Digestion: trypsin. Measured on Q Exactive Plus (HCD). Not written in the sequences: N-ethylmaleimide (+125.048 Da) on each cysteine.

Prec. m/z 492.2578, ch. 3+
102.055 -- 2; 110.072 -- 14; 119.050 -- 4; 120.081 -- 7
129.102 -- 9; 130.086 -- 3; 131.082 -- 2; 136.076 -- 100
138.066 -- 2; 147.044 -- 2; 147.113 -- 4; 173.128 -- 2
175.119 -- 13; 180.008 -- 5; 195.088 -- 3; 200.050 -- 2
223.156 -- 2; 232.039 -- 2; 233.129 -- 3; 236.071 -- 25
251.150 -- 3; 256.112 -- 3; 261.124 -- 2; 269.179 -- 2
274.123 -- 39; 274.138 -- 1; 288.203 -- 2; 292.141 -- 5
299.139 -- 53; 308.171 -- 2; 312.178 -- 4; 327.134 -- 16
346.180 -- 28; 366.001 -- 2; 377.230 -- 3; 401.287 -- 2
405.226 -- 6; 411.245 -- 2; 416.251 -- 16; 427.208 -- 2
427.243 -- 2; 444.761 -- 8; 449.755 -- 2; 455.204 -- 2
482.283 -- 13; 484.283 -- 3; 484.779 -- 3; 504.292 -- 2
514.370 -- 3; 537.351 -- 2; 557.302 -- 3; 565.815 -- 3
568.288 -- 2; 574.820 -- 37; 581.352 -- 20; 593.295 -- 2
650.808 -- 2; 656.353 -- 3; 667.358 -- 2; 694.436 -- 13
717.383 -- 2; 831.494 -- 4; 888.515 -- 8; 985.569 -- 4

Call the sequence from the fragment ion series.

The neutral mass of the precursor (m/z 492.2578, 3+) is 1473.752 Da.

y-ion series, C-terminus onward, starting at 19.018 (water plus a proton):
y1 175.119: +156.101 = R
y2 312.178: +137.059 = H
y3 411.245: +99.067 = V
y4 482.283: +71.038 = A
y5 581.352: +99.069 = V
y6 694.436: +113.084 = L/I
y7 831.494: +137.058 = H
y8 888.515: +57.021 = G
y9 985.569: +97.054 = P
Subtracting the last y ion from MH+: 489.19 = an unassigned stretch

The steps fix {489.19}PGHLVAVHR, where a mass stands for residues that they leave open. Each L may be isoleucine.

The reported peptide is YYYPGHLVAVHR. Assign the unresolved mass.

489.19: YYY, 489.190 by calculation
Total: 1473.752 Da calculated, 1473.752 Da from the precursor.

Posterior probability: 99%
Interpreted peaks:
* 136.076 = Y immonium
* 299.139 = a2
* 574.820 = y10++
* 581.352 = y5
* 416.251 = y7++
* 327.134 = b2
* 110.072 = H immonium
* 694.436 = y6
* 175.119 = y1
* 482.283 = y4
* 888.515 = y8
* 444.761 = y8++
* 405.226 = PGHL internal
* 292.141 = PGH internal
* 985.569 = y9
* 831.494 = y7
* 312.178 = y2
* 656.353 = y11++
* 233.129 = YP-CO internal
* 484.779 = y9-NH3++
* 195.088 = GH internal
* 251.150 = HL internal
* 455.204 = YPGH internal
* 223.156 = HL-CO internal
* 411.245 = y3
* 504.292 = PGHLV internal
* 261.124 = YP internal
* 308.171 = GHL internal